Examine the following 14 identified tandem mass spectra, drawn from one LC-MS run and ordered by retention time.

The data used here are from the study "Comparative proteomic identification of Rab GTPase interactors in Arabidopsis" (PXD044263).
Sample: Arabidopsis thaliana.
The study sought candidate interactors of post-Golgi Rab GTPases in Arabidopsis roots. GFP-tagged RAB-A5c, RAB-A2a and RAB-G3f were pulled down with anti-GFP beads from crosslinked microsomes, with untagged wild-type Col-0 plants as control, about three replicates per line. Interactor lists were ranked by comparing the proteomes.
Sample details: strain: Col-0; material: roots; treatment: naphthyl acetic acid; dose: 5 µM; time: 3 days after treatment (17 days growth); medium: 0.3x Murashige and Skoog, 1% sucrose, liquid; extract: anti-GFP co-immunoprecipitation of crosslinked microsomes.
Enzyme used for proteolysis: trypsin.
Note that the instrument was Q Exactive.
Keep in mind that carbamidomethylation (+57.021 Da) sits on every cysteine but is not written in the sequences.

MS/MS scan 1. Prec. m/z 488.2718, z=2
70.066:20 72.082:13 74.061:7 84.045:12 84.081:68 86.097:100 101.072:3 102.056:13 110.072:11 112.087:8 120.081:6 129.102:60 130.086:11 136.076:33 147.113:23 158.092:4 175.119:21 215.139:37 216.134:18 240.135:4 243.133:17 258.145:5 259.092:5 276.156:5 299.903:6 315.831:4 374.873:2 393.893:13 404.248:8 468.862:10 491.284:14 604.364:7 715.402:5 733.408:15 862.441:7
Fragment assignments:
imm. E-H2O: 84.045
imm. K-NH3: 84.081
imm. L/I: 86.097
imm. E: 102.056
y1-H2O: 129.102
y1-NH3: 130.086
y1: 147.113
a2: 215.139
internal SK: 216.134
b2: 243.133
y2-H2O: 258.145
internal EE: 259.092
y2: 276.156
y3: 404.248
y4: 491.284
y5: 604.364
y6-H2O: 715.402
y6: 733.408
y7: 862.441
First choice: LEEISKEK, confident
Elemental formula: C42H74N10O16 | Share of listed intensity explained: 72% | Precursor neutral mass: 974.529 Da

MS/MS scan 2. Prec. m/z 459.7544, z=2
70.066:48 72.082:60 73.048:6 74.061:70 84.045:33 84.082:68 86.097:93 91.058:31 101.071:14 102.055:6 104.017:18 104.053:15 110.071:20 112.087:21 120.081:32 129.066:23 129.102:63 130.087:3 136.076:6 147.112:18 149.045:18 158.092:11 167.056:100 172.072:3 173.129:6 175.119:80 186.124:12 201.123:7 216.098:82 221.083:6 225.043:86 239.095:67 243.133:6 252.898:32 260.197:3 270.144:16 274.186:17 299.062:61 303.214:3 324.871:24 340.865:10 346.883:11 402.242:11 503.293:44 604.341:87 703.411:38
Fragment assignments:
imm. V: 72.082
a1: 74.061
imm. Q-NH3: 84.045
imm. Q: 101.071
imm. R-NH3: 112.087
y1-NH3: 158.092
y1: 175.119
b2: 216.098
y2: 274.186
y3: 402.242
y4: 503.293
y5: 604.341
y6: 703.411
First choice: TNVTTQVR, confident
Elemental formula: C37H67N13O14 | Share of listed intensity explained: 38% | Precursor neutral mass: 917.494 Da

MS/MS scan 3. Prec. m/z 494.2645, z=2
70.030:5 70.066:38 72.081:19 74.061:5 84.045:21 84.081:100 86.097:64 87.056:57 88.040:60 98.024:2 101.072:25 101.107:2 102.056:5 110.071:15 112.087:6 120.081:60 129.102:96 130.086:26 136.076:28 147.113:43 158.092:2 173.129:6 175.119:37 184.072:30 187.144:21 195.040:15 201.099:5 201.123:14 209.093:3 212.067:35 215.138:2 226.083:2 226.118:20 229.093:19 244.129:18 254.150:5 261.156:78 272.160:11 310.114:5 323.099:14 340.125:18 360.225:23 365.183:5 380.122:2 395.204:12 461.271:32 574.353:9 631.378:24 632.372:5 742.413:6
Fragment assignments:
imm. V: 72.081
imm. T: 74.061
imm. Q-NH3: 84.045
imm. K-NH3: 84.081
imm. L/I: 86.097
a1: 87.056
imm. Q: 101.072
imm. K: 101.107
y1-H2O: 129.102
y1-NH3: 130.086
y1: 147.113
internal TV-CO: 173.129
internal LT-CO: 187.144
a2: 201.099
internal TV: 201.123
b2-NH3: 212.067
internal LT: 215.138
b2: 229.093
y2-NH3: 244.129
internal GLT-H2O: 254.150
y2: 261.156
internal GLT: 272.160
b3-NH3: 340.125
y3: 360.225
y4: 461.271
y5: 574.353
y6: 631.378
y7-NH3: 742.413
First choice: NNQGLTVNK, confident
Elemental formula: C40H70N14O15 | Share of listed intensity explained: 68% | Precursor neutral mass: 986.514 Da

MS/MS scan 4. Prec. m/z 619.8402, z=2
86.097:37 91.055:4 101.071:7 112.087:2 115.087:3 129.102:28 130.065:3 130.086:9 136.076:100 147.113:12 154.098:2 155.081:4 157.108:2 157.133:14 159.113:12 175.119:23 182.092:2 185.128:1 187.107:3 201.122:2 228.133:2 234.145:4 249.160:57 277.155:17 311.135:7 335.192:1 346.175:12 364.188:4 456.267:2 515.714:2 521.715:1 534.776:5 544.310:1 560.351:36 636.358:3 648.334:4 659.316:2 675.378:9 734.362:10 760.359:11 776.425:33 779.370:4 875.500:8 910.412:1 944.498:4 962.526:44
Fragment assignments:
imm. L/I: 86.097
imm. R-NH3: 112.087
imm. Y: 136.076
y1-H2O: 157.108
internal SV-CO: 159.113
y1: 175.119
internal SV: 187.107
internal LS: 201.122
a2: 249.160
b2: 277.155
b3-H2O: 346.175
b3: 364.188
y5: 560.351
y6: 675.378
y7: 776.425
y8: 875.500
y9: 962.526
First choice: YLSVTDGTVKR, confident
Elemental formula: C54H91N15O18 | Share of listed intensity explained: 72% | Precursor neutral mass: 1237.666 Da

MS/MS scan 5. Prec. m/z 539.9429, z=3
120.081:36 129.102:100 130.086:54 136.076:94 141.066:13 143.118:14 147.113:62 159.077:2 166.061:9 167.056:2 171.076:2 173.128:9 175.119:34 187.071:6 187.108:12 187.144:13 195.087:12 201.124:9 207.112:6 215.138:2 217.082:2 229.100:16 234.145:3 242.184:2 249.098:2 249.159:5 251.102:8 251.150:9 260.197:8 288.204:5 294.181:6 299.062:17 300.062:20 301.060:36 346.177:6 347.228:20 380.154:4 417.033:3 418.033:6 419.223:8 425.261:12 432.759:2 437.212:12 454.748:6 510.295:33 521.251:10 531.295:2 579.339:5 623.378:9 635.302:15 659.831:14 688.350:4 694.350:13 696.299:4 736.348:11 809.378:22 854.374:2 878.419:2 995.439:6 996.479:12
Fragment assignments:
y1-H2O: 129.102
y1-NH3: 130.086
imm. Y: 136.076
y1: 147.113
a2: 159.077
b2: 187.071
y2-H2O: 242.184
y2: 260.197
y3: 347.228
b4: 437.212
y4: 510.295
y5: 623.378
y11²⁺: 659.831
b13²⁺: 736.348
b9: 995.439
y8: 996.479
First choice: ADIHGKDEEIYSIK, confident
Elemental formula: C71H112N18O25 | Share of listed intensity explained: 51% | Precursor neutral mass: 1616.807 Da

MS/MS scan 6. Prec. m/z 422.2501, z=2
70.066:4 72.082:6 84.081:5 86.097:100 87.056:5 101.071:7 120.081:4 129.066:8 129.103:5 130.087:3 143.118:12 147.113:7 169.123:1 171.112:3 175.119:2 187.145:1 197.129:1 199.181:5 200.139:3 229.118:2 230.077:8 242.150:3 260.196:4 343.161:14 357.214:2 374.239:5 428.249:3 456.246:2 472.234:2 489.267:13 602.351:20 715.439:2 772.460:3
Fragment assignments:
imm. K-NH3: 84.081
imm. L/I: 86.097
imm. N: 87.056
a2: 101.071
b2: 129.066
y1-H2O: 129.103
y1-NH3: 130.087
internal GL-CO: 143.118
y1: 147.113
internal GL: 171.112
internal LD: 229.118
internal DN: 230.077
b3: 242.150
y2: 260.196
internal LDN: 343.161
y3-NH3: 357.214
y3: 374.239
internal LLDN: 456.246
y4: 489.267
y5: 602.351
y6: 715.439
y7: 772.460
First choice: AGLLDNIK, confident
Elemental formula: C37H66N10O12 | Share of listed intensity explained: 88% | Precursor neutral mass: 842.486 Da

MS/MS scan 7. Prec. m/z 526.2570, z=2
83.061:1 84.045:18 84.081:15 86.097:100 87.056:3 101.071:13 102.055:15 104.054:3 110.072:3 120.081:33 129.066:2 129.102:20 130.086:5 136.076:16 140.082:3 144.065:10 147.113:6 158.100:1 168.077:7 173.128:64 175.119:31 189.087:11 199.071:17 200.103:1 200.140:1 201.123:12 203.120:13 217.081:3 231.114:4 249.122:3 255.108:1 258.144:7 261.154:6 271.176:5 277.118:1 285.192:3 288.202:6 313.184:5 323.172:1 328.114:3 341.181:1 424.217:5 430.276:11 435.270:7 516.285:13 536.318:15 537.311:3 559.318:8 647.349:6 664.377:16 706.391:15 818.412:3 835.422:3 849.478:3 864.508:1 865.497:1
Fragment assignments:
imm. E-H2O: 84.045
imm. L/I: 86.097
imm. E: 102.055
imm. F: 120.081
y1: 175.119
a2: 189.087
b2-H2O: 199.071
b2: 217.081
internal EF-CO: 249.122
y2-NH3: 271.176
internal EF: 277.118
y2: 288.202
b3-H2O: 328.114
y4: 430.276
y5: 559.318
y6: 706.391
y7-NH3: 818.412
y7: 835.422
First choice: DTEFEAALR, confident
Elemental formula: C45H70N12O17 | Share of listed intensity explained: 49% | Precursor neutral mass: 1050.499 Da

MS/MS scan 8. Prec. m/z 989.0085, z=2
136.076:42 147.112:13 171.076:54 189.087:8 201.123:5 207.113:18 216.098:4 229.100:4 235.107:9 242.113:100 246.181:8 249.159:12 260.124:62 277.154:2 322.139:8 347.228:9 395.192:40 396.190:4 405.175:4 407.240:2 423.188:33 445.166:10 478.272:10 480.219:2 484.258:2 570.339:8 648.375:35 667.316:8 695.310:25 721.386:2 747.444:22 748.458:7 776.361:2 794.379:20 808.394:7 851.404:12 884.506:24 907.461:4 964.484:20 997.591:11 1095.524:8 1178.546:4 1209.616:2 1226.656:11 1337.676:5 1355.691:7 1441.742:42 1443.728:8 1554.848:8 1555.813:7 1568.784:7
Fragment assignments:
imm. Y: 136.076
y1: 147.112
b2-H2O: 171.076
b2: 189.087
internal IS: 201.123
internal AY-CO: 207.113
internal SQ: 216.098
internal AY: 235.107
b3-H2O: 242.113
y2: 246.181
internal YI-CO: 249.159
b3: 260.124
internal YI: 277.154
internal SAY: 322.139
y3: 347.228
a4: 395.192
b4-H2O: 405.175
internal LHVG: 407.240
b4: 423.188
internal SQND: 445.166
y4: 478.272
internal NDLH: 480.219
y6: 648.375
y13²⁺: 721.386
y7: 747.444
y8: 884.506
y9: 997.591
y11-NH3: 1209.616
y11: 1226.656
y12-NH3: 1337.676
y13: 1441.742
y14: 1554.848
First choice: TSAYISQNDLHVGIMTVK, confident
Elemental formula: C86H141N23O28S | Share of listed intensity explained: 79% | Precursor neutral mass: 1976.002 Da

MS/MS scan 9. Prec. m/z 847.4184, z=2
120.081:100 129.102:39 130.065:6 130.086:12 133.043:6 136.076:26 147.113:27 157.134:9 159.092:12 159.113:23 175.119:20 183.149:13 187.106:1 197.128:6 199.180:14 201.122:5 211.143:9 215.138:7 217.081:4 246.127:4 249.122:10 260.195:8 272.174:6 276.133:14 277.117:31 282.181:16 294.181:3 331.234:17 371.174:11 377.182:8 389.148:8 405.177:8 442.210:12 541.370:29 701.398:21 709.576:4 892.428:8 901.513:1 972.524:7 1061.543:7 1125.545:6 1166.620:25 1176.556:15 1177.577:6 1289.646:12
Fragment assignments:
imm. F: 120.081
y1-H2O: 129.102
y1-NH3: 130.086
imm. C(cam): 133.043
y1: 147.113
internal PI-CO: 183.149
internal TV: 201.122
internal PI: 211.143
internal FE-CO: 249.122
y2: 260.195
b3: 276.133
internal FE: 277.117
internal PIA: 282.181
y3: 331.234
internal CPI: 371.174
a4: 377.182
internal LDC: 389.148
b4: 405.177
internal CPIA: 442.210
y5: 541.370
y6: 701.398
y8: 901.513
y9: 1061.543
y10: 1176.556
y11: 1289.646
First choice: GAFELDCTVCPIAIK, confident
Elemental formula: C74H120N18O23S2 | Share of listed intensity explained: 69% | Precursor neutral mass: 1692.822 Da

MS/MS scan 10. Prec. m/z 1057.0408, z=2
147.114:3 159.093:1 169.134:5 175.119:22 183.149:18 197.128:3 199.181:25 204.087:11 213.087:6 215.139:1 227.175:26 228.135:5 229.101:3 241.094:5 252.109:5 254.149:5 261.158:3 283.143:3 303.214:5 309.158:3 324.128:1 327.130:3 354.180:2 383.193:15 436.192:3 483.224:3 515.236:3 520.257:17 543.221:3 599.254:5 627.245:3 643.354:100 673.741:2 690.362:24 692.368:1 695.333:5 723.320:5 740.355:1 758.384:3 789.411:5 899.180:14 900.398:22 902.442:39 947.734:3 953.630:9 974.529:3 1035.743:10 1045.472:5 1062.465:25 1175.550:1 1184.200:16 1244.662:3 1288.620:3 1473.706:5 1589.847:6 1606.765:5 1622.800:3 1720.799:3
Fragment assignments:
y1: 147.114
a2: 199.181
b2: 227.175
y2: 261.158
internal PDGL: 383.193
y4: 520.257
internal PDGLC: 543.221
y6: 690.362
y8: 902.442
y9: 1062.465
y10: 1175.550
y11: 1288.620
y13: 1473.706
First choice: LILEGNANLICPDGLCVNK, confident
Elemental formula: C90H153N25O29S2 | Share of listed intensity explained: 35% | Precursor neutral mass: 2112.067 Da

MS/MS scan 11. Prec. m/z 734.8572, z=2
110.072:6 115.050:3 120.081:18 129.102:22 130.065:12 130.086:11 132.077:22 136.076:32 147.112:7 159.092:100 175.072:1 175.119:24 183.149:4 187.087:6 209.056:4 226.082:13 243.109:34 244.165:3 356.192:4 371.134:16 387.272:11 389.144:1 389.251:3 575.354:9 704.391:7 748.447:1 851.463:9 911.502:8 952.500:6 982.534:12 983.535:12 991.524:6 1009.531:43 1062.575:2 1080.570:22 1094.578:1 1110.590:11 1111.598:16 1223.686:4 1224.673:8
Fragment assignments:
imm. F: 120.081
imm. W: 159.092
a2: 175.072
y1: 175.119
b3-H2O: 371.134
b3: 389.144
y3: 389.251
y5: 575.354
y6: 704.391
y7: 851.463
y8: 952.500
y9-H2O: 991.524
y9: 1009.531
y10: 1080.570
First choice: DSWAGTFESVITR, confident
Elemental formula: C65H97N17O22 | Share of listed intensity explained: 50% | Precursor neutral mass: 1467.700 Da
Likely also present: NQIQAYVFDVIR [z=2] - b2 243.109, b3 356.192, y3 387.272, y7 911.502, y8 982.534, y9 1110.590, y10 1223.686

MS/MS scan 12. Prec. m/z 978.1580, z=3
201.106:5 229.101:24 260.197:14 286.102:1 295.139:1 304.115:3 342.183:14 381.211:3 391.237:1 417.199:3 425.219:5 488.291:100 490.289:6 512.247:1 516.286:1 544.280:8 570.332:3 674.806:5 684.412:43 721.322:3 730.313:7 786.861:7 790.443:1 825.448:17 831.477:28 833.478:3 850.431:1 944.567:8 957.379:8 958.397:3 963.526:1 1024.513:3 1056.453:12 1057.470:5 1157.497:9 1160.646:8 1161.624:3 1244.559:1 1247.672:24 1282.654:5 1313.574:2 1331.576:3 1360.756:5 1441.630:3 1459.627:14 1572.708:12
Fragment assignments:
internal PM-CO: 201.106
internal PM: 229.101
y2: 260.197
internal SSE-H2O: 286.102
internal SSE: 304.115
internal PMI: 342.183
y3: 391.237
internal ISSE: 417.199
internal PVPM: 425.219
y4: 488.291
y5-NH3: 570.332
y6: 684.412
b14-H2O²⁺: 721.322
b14²⁺: 730.313
b15²⁺: 786.861
y7: 831.477
y8: 944.567
b9: 957.379
b10: 1056.453
b11: 1157.497
y10: 1160.646
b12: 1244.559
y11: 1247.672
b13-H2O: 1313.574
b13: 1331.576
y12: 1360.756
b14-H2O: 1441.630
b14: 1459.627
b15: 1572.708
First choice: SGMCSSPIHVTSSQLISSEIFPVPMIK, confident
Elemental formula: C128H210N32O40S3 | Share of listed intensity explained: 84% | Precursor neutral mass: 2931.452 Da

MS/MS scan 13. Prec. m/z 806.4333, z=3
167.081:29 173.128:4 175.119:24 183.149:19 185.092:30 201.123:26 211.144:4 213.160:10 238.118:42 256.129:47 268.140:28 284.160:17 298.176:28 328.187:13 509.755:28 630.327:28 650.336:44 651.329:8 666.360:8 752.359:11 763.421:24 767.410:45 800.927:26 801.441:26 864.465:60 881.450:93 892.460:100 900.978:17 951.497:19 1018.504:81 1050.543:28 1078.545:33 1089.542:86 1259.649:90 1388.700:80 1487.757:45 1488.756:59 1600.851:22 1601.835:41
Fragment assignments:
internal PS-H2O: 167.081
internal SI-CO: 173.128
y1: 175.119
a2: 183.149
internal PS: 185.092
internal SI: 201.123
b2: 211.144
internal LV: 213.160
internal PSA-H2O: 238.118
internal PSA: 256.129
b3: 298.176
y9²⁺: 509.755
y12²⁺: 630.327
y6: 666.360
y7: 767.410
y15²⁺: 800.927
y8: 881.450
y17-NH3²⁺: 892.460
y17²⁺: 900.978
y18²⁺: 951.497
y9: 1018.504
y10: 1089.542
y12: 1259.649
y13: 1388.700
y14: 1487.757
y14 13C: 1488.756
y15: 1600.851
First choice: LPSAFTSILVEGIAHNTTGSVFR, confident
Elemental formula: C109H173N29O33 | Share of listed intensity explained: 77% | Precursor neutral mass: 2416.278 Da

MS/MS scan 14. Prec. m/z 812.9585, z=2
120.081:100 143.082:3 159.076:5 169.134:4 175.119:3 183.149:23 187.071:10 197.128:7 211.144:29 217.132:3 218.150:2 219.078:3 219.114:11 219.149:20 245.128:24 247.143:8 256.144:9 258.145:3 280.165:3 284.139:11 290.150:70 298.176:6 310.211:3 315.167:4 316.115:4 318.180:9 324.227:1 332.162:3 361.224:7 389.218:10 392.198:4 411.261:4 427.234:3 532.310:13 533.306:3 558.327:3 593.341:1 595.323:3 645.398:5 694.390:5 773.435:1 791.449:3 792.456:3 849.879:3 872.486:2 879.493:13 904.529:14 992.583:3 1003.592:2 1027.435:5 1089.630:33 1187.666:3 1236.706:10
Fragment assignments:
imm. F: 120.081
b2: 143.082
internal PL-CO: 183.149
internal PL: 211.144
internal FP-CO: 217.132
y2: 218.150
internal AF: 219.114
internal FV-CO: 219.149
internal FP: 245.128
internal FV: 247.143
internal PLS-H2O: 280.165
b3: 290.150
internal PLS: 298.176
internal LSN: 315.167
internal AFV: 318.180
a4: 361.224
b4: 389.218
y5: 532.310
internal PLSFL: 558.327
y6: 645.398
y7: 792.456
y8: 879.493
y9: 992.583
y10: 1089.630
y11: 1236.706
First choice: AAFVFPLSFLSNLAK, confident
Elemental formula: C80H121N17O19 | Share of listed intensity explained: 77% | Precursor neutral mass: 1623.902 Da